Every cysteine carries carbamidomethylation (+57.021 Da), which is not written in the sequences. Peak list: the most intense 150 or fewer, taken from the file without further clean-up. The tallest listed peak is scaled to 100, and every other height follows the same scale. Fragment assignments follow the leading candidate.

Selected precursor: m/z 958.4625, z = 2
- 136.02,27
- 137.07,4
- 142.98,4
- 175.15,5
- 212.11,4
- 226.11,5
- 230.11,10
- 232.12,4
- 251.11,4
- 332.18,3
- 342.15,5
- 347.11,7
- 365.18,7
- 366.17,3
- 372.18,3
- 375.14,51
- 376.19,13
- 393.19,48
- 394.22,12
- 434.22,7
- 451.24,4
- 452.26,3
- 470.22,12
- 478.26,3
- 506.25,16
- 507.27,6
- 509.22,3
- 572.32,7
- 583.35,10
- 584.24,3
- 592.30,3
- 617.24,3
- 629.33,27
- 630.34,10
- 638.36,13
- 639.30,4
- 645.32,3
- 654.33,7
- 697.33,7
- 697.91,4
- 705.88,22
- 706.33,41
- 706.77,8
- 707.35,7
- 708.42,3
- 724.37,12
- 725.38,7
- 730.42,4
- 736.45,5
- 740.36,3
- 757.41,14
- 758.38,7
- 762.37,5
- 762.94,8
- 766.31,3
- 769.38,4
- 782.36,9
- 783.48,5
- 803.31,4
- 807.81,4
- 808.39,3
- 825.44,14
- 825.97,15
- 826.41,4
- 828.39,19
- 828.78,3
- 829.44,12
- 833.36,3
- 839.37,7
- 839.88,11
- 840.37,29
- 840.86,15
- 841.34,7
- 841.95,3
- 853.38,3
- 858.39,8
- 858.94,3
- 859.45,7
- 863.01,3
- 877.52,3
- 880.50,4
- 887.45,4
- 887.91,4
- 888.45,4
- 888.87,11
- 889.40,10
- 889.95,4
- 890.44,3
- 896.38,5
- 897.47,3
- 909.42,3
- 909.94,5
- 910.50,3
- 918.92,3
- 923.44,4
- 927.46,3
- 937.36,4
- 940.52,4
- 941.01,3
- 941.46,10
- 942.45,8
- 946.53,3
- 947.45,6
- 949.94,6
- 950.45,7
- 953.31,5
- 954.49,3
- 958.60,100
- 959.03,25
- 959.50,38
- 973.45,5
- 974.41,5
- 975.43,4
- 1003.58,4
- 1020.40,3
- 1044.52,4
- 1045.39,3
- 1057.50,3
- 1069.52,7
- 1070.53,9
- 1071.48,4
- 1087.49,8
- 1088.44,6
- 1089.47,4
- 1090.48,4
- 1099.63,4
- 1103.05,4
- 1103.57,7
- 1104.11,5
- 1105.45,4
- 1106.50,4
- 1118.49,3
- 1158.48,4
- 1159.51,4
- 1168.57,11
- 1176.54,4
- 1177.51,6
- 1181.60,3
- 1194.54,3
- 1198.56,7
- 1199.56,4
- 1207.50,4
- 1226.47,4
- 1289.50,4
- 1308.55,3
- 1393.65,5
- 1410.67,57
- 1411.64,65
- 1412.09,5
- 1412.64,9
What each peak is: {"175.15": "y1 +R", "232.12": "y2 +G", "572.32": "y5 +PEN", "629.33": "y6 +G", "757.41": "y7 +Q", "828.39": "y8 +A", "941.46": "y9 +I", "1069.52": "y10 +Q", "1198.56": "y11 +E", "1410.67": "y13 +PD", "706.33": "y13²⁺", "762.37": "y14²⁺ +I", "230.11": "b2 +(carb)-VS", "393.19": "b3 +Y", "506.25": "b4 +I", "1159.51": "b10", "740.36": "y7-NH3", "923.44": "y9-H2O", "1181.60": "y11-NH3", "1393.65": "y13-NH3", "212.11": "b2-H2O", "375.14": "b3-H2O", "1070.53": "b9-H2O", "365.18": "a3", "478.26": "a4", "947.45": "a8", "136.02": "Y immonium", "376.19": "b3-H2O iso1", "394.22": "b3 iso1", "507.27": "b4 iso1", "630.34": "y6 iso1", "758.38": "y7 iso1", "1199.56": "y11 iso1"}
Matches:
1. (carb)-VSYIPDEQIAQGPENGR | 0.80
2. another sequence or form | 0.20

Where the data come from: Species: Homo sapiens. Enzyme used for proteolysis: trypsin. MS/MS on Orbitrap Fusion Lumos, fragmentation by HCD. Fragment tolerance: 0.5 m/z.